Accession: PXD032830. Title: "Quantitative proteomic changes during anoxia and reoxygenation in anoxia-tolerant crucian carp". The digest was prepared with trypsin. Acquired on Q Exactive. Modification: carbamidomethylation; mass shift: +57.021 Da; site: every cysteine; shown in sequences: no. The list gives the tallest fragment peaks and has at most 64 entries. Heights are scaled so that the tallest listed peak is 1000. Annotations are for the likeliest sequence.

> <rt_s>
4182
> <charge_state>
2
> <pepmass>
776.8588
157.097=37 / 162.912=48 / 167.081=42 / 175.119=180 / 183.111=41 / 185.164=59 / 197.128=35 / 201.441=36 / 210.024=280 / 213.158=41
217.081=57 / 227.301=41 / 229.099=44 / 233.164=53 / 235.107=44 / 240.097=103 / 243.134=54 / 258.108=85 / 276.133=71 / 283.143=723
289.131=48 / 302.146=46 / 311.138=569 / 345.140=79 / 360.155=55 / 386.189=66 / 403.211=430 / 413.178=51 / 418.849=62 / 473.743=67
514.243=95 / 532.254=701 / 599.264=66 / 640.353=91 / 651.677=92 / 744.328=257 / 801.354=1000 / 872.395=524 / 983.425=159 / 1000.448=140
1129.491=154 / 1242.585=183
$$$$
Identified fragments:
| m/z | ion |
|---|---|
| 175.119 | y1 +R |
| 403.211 | y3 +PM |
| 532.254 | y4 +E |
| 744.328 | y6 +PD |
| 801.354 | y7 +G |
| 872.395 | y8 +A |
| 1000.448 | y9 +Q |
| 1129.491 | y10 +E |
| 1242.585 | y11 +L |
| 311.138 | b2 +YF |
| 289.131 | y2-NH3 |
| 386.189 | y3-NH3 |
| 514.243 | y4-H2O |
| 983.425 | y9-NH3 |
| 283.143 | a2 |
| 229.099 | int PM |
| 240.097 | int EQ-H2O |
| 243.134 | int LE |
| 258.108 | int EQ |
Best candidate: YFLEQAGPDEPMR (almost certain)
Chemical formula: C69H101N17O22S; Mass error: +0.2 ppm; Matched intensity: 79%; Precursor neutral mass: 1551.703 Da